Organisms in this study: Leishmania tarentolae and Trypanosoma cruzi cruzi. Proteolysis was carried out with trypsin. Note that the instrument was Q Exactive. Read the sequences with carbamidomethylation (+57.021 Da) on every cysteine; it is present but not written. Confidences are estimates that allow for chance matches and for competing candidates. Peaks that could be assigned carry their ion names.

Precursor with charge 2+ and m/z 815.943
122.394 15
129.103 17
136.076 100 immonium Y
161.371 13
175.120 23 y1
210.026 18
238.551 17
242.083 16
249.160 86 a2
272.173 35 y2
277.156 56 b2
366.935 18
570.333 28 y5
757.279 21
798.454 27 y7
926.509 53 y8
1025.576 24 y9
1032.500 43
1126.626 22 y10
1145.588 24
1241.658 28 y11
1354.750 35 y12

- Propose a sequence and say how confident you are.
  YILDTVQEVNLAPR
Probability correct: 0.99